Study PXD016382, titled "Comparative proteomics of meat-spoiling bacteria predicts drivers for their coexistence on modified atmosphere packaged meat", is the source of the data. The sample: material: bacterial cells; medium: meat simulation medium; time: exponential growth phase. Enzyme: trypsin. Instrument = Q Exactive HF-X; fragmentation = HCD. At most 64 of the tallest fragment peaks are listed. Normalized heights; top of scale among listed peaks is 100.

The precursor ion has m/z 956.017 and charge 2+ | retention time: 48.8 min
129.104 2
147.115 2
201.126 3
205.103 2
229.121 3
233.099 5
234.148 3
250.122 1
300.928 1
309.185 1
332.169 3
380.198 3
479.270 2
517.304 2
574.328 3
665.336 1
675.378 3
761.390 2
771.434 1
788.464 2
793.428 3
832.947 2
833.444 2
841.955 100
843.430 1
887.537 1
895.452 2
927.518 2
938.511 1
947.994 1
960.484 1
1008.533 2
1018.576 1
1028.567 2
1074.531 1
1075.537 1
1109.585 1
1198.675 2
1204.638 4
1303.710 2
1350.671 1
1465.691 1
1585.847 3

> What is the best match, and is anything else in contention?
EVPPGQVGEMVITGPSVSK (90%)

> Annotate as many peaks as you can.
y1 (147.115) | y2 (234.148) | y5 (517.304) | y6 (574.328) | y7 (675.378) | y8 (788.464) | y9 (887.537) | y10 (1018.576) | y12 (1204.638) | y13 (1303.710) | y16 (1585.847) | y16++ (793.428) | y17++ (841.955) | b2 (229.121) | y1-H2O (129.104) | y8-NH3 (771.434) | y17-H2O++ (832.947) | y17-NH3++ (833.444) | a2 (201.126) | internal PPGQ (380.198) | internal PPGQV (479.270)
Probable co-eluting peptide: TMVLDFQNAQGDQSNLK, 2+, precursor 954.97. Ions: b2 (233.099) | b3 (332.169) | y7 (761.390) | y9 (960.484) | y10 (1074.531)